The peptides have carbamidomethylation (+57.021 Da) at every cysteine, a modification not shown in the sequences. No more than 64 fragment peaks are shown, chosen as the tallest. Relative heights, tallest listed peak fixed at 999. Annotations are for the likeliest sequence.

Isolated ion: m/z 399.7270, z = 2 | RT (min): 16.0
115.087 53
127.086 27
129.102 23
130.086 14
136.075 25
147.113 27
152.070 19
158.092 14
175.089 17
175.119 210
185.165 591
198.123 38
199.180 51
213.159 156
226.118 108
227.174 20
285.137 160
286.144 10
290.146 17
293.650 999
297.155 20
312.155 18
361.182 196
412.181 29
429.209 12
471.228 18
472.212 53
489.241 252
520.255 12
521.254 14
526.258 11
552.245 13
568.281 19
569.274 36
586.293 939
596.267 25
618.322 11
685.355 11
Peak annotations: y5++ (293.650) | y5+ (586.293) | a2+ (185.165) | y4+ (489.241) | y1+ (175.119) | y3+ (361.182) | y5-NH3++ (285.137) | b2+ (213.159) | int. PQ (226.118) | y4-NH3+ (472.212) | int. PQ-CO (198.123) | int. PQAD (412.181) | int. PQA (297.155) | y5-H2O+ (568.281) | y4-H2O+ (471.228) | y2+ (290.146) | y1-NH3+ (158.092) | y6+ (685.355)
Possible peptides: {"IVPQADR": "secure, 99%"}
Mods: none
Molecular formula: C34H59N11O11
Error: -0.1 ppm
Explained intensity: 90%
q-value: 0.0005
Protein: Uncharacterized protein (AXG93_3017s1260, A0A176WJJ2)
Taxon: Marchantia polymorpha
Neutral mass: 797.439 Da

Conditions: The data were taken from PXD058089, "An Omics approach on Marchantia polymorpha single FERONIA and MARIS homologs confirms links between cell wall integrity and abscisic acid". This one is from Marchantia polymorpha. Proteolysis was carried out with trypsin. Tandem mass spectra were obtained on Q Exactive Plus by means of HCD fragmentation.